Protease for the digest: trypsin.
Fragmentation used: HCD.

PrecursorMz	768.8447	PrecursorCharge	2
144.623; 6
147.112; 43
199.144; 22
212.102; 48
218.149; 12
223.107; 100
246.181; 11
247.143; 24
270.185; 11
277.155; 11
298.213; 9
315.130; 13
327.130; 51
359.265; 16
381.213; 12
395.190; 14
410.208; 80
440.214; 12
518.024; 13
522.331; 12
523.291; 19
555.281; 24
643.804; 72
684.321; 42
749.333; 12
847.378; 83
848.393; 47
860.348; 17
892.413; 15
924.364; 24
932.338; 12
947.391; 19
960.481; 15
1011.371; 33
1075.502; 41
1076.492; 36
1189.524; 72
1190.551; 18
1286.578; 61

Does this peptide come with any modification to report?
None.

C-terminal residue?
That is lysine (K).

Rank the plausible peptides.
SYPNDLYESSYAK
Conf.: very strong
Runners-up: none found

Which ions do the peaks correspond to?
147.112 (y1) | 218.149 (y2) | 381.213 (y3) | 555.281 (y5) | 684.321 (y6) | 847.378 (y7) | 960.481 (y8) | 1075.502 (y9) | 1189.524 (y10) | 1286.578 (y11) | 643.804 (y11^2) | 223.107 (a2) | 212.102 (internal PN) | 277.155 (internal LY) | 327.130 (internal PND) | 440.214 (internal PNDL)

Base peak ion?
Assignment for m/z 223.107: a2, i.e. the first 2 residues (SY), charge 1+, minus CO.

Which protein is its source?
Deoxyribodipyrimidine photolyase-class I (phr, Q6ML17, Bdellovibrio bacteriovorus), residues 168 to 180.

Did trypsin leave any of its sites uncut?
Missed sites: 0.